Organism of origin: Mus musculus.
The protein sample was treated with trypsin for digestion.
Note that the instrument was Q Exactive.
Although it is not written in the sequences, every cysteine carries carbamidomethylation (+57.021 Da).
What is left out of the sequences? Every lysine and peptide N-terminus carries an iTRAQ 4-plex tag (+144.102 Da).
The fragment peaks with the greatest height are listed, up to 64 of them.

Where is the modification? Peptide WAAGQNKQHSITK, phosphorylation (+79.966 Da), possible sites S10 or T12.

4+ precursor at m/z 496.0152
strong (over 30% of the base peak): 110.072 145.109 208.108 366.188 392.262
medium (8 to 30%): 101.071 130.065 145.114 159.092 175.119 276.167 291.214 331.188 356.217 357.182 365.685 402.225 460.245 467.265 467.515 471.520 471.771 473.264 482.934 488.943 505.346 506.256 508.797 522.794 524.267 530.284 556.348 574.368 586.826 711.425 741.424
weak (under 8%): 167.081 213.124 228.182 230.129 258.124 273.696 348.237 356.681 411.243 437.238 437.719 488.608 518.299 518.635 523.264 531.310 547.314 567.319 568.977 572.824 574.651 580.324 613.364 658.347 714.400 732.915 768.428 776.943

The site turns out to be S10: WAAGQNKQHS(+79.97)ITK. The site that agrees with y_2 at 392.262 and y_3 at 505.346 is S10 and not T12.

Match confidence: 99%
Fragment ions: 101.071 [immonium Q] | 110.072 [immonium H] | 145.109 [tag ion] | 159.092 [immonium W] | 291.214 [y_1] | 331.188 [b_1] | 356.217 [y_5-H3PO4++] | 392.262 [y_2] | 402.225 [b_2] | 437.238 [b_9+++] | 471.520 [parent-H3PO4++++] | 471.771 [parent-H3PO4++++ iso1] | 473.264 [b_3] | 505.346 [y_3] | 522.794 [b_7++] | 530.284 [b_4] | 556.348 [y_7-H3PO4++] | 574.368 [y_4-H3PO4] | 586.826 [b_8++] | 613.364 [y_8-H3PO4++] | 658.347 [b_5] | 711.425 [y_5-H3PO4] | 741.424 [y_11-H3PO4++] | 776.943 [y_12-H3PO4++]